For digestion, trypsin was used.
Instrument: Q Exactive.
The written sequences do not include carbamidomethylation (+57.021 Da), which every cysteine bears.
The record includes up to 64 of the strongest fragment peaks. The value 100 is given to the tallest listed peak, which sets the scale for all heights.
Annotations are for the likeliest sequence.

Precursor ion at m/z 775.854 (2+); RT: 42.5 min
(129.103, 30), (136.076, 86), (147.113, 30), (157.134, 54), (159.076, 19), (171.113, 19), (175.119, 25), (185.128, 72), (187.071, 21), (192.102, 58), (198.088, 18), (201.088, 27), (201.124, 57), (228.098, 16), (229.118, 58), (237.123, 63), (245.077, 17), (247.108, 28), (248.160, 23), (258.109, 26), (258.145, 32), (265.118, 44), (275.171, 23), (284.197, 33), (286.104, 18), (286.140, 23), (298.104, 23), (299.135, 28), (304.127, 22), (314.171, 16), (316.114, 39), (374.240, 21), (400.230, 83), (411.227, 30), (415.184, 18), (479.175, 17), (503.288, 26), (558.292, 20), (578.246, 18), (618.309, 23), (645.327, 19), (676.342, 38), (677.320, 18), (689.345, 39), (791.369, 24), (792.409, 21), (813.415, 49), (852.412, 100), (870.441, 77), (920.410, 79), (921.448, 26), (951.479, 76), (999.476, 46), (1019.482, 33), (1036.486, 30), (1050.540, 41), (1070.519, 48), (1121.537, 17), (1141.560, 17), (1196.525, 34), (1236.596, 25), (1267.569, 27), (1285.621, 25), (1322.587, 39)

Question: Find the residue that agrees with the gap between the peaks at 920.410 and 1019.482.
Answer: The observed gap, 99.072, agrees with the residue mass of valine (V), 99.068.

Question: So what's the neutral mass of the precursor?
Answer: 1549.693 Da, which is the difference m/z − 1.00728 multiplied by 2.

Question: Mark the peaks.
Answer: 175.119 -> y1 | 201.124 -> a2 | 229.118 -> b2 | 400.230 -> y4 | 676.342 -> y6 | 791.369 -> y7 | 920.410 -> y8 | 1019.482 -> y9 | 1322.587 -> y12

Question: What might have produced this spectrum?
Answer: VESDTVEDFEPAGR
ID confidence: confident

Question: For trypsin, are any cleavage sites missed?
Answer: No.

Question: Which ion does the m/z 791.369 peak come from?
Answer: m/z 791.369 represents y7, namely the last 7 residues (DFEPAGR), charge 1+.

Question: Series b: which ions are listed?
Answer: b2.

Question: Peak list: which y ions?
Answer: y1, y4, y6, y7, y8, y9 and y12.